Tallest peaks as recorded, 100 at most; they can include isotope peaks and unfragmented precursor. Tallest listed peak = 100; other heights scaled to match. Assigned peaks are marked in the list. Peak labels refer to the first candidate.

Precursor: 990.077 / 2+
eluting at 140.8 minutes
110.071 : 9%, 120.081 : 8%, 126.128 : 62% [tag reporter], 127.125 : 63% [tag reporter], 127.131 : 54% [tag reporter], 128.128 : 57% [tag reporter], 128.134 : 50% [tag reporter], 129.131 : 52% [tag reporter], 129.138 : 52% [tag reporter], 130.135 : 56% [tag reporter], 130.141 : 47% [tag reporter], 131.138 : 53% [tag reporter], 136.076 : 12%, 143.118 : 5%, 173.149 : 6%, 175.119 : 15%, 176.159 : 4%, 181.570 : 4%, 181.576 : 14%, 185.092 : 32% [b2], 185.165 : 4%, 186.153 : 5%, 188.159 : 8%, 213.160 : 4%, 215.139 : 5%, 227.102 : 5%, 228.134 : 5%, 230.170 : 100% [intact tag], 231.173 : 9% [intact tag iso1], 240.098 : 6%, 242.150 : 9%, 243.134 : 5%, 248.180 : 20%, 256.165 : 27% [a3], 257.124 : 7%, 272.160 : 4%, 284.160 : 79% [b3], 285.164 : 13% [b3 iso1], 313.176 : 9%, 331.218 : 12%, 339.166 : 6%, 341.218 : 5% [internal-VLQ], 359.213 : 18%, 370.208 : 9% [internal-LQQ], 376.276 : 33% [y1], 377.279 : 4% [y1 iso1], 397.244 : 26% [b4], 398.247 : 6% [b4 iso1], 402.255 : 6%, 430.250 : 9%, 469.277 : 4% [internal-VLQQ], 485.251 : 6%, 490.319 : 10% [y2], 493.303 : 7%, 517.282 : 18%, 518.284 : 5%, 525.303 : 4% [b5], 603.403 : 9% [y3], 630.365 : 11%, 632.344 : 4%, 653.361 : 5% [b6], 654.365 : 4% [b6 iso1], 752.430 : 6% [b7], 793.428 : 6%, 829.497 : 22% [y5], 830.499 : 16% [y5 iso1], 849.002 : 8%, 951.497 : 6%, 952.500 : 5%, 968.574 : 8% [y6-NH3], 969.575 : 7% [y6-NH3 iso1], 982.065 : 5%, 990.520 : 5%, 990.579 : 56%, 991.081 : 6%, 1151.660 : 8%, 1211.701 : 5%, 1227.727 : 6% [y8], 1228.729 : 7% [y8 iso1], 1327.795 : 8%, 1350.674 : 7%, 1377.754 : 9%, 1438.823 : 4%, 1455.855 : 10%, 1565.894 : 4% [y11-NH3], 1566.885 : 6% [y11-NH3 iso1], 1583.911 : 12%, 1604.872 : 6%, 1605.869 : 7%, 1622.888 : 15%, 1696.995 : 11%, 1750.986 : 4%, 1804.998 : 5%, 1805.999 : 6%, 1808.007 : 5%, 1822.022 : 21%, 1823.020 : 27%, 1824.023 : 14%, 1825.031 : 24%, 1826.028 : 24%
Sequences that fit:
- [+42.0106]-AAVLQQVLERPELNK[+229.1629] 99%
Molecular formula: C85[13C]4H152N23[15N]O26
Calculated mass: 1978.1414 Da
Matched intensity: 62%
Bonds covered: 10 of 14
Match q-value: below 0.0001
Protein's organism: Mus musculus
Neutral mass: 1978.139 Da
Order taken from the database: A1-A2, L8-R10, P11-E12
Looks chimeric with: [+229.1629]-EASIYTGITLSEYFR (2+), giving y1 175.119; b2 430.250; y3 485.251; b3 517.282; b4 630.365; b5 793.428; b7 951.497

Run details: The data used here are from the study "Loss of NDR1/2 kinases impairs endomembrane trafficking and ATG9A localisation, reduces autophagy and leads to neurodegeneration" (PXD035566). Taxonomy: Mus musculus. Sample conditions: strain: C57BL/6J background; material: hippocampus; time: postnatal day 20; extract: total proteome (phospho-enrichment flow-through), high-pH reversed-phase fraction; tmt mix: 5 control and 5 Ndr1/2 double knockout hippocampi; fraction: high-pH fraction 4. Proteolytic enzyme: trypsin. How were the spectra acquired? On Orbitrap Eclipse, using HCD.